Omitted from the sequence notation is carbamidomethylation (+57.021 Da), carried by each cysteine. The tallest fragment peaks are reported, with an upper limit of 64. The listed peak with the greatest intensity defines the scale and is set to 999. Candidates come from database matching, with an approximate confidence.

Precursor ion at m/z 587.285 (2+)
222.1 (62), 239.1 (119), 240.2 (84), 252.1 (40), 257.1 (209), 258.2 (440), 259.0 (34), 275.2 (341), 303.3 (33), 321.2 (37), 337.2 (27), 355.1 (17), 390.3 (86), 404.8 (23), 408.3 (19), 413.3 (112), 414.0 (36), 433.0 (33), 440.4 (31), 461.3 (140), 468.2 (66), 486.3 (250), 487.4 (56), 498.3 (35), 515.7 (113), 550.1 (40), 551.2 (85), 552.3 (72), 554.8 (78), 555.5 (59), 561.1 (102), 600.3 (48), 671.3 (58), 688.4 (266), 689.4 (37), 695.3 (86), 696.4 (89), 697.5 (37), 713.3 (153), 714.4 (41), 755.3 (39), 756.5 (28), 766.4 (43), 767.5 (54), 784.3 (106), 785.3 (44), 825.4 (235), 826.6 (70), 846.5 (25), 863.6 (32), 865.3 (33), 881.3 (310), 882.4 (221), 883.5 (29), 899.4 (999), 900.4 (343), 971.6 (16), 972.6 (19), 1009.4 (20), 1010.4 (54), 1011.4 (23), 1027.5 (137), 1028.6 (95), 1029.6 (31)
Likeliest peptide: GSGFHNIADQK 99%
Modified residues: none
Formula: C50H76N16O17
Calculated monoisotopic mass: 1172.5574 Da
Explained intensity: 74%
From protein: Ribose import binding protein RbsB (rbsB, P36949)
Residues whose order the peaks leave open: G1-F4
Fragment ions:
899.4  b9
258.2  y2-NH3
900.4  b9 iso1
275.2  y2
881.3  b9-H2O
688.4  y6
486.3  b5
825.4  y7
257.1  y2-H2O
713.3  b7
461.3  y4
1027.5  b10
413.3  y7++
784.3  b8
1028.6  b10 iso1
696.4  b7-NH3
695.3  b7-H2O
390.3  y3
468.2  b5-H2O
671.3  y6-NH3
487.4  b5 iso1
1010.4  b10-NH3
600.3  b6
785.3  b8 iso1
766.4  b8-H2O
714.4  b7 iso1
697.5  b7-NH3 iso1
689.4  y6 iso1
321.2  a4
1011.4  b10-NH3 iso1

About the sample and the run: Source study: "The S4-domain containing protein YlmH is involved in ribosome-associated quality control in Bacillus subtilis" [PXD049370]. The sample was prepared from Bacillus subtilis subsp. subtilis str. 168. Experimental condition: strain: 168; material: cells; medium: LB; extract: anti-FLAG affinity pull-down, in-gel tryptic digest. The peptides result from digestion with trypsin. Note that the instrument was Q Exactive Plus. Fragment masses are of low resolution, good to about 0.5 m/z.